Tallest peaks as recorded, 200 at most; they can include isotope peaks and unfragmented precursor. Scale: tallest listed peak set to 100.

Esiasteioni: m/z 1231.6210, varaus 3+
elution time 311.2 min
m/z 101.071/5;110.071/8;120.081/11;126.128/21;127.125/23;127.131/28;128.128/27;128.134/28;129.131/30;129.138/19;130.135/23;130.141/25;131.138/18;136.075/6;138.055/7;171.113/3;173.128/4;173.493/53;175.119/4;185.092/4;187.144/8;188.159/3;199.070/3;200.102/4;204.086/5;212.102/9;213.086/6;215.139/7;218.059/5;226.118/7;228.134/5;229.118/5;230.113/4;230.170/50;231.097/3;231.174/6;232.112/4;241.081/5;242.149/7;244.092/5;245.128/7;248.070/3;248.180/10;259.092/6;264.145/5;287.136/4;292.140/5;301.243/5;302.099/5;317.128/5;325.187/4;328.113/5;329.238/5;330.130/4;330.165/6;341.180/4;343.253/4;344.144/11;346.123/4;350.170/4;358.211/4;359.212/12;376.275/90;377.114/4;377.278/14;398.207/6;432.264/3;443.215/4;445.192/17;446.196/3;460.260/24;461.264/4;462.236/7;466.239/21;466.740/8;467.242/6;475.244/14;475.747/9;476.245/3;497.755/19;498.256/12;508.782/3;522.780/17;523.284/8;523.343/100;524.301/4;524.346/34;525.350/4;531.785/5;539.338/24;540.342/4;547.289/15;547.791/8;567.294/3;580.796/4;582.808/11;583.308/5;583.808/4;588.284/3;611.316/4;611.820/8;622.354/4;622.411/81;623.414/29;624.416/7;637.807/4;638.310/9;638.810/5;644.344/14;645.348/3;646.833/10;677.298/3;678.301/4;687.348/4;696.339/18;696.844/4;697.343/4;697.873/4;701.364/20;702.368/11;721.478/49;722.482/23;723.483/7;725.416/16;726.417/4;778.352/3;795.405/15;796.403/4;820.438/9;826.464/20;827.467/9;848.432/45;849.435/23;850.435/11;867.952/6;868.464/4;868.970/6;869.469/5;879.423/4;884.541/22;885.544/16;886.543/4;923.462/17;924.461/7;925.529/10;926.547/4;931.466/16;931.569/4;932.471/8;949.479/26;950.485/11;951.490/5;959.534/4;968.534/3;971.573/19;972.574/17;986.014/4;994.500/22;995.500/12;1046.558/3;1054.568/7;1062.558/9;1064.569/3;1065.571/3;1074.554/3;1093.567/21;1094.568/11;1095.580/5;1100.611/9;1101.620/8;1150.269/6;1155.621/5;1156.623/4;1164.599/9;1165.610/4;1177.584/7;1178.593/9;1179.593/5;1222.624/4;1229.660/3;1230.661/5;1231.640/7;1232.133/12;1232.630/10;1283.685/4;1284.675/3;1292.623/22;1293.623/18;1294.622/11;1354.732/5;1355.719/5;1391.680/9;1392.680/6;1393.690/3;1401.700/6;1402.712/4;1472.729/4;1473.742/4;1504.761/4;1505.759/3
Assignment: [+229.1629]-SYSEVQAVAGASATLSC[+57.0215]EVAQAQTEVTWYK[+229.1629] 99%
Modifications: a TMT 6/10/11-plex tag on the N-terminus, carbamidomethylation on C17 and a TMT 6/10/11-plex tag on K30; Mass error: -0.9 ppm; Matched intensity: 33%; Protein: Obscurin (OBSCN, A0A8W4FKS7); Order taken from the database: S1-S3, G10-A22
Fragment ions: 376.28 y1, 539.34 y2, 725.42 y3, 826.46 y4, 925.53 y5, 1054.57 y6, 1155.62 y7, 1283.69 y8, 567.29 b3, 696.34 b4, 795.41 b5, 923.46 b6, 994.50 b7, 1093.57 b8, 1164.60 b9, 1065.57 a8, 200.10 internal AGA, 212.10 internal ASA-H2O, 228.13 internal VAG, 230.11 internal ASA, 242.15 internal AVA, 287.14 internal AGAS, 330.17 internal TEV, 377.11 internal SC[+57.0215]E, 101.07 Imm-Q, 136.08 Imm-Y, 230.17 intact tag, 126.13 reporter, 127.13 reporter, 127.13 reporter, 128.13 reporter, 128.13 reporter, 129.13 reporter, 129.14 reporter, 130.14 reporter, 130.14 reporter, 131.14 reporter, 231.17 intact tag+i, 377.28 y1+i, 540.34 y2+i, 697.34 b4+i, 726.42 y3+i, 796.40 b5+i, 827.47 y4+i, 924.46 b6+i, 995.50 b7+i, 1094.57 b8+i, 1095.58 b8+2i, 1156.62 y7+i, 1165.61 b9+i

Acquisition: Organism of origin: Sus scrofa domesticus. Sample details: strain: Large White; material: myocardial tissue. Cleaved with trypsin. Instrument used: Orbitrap Fusion. Fragmentation used: HCD.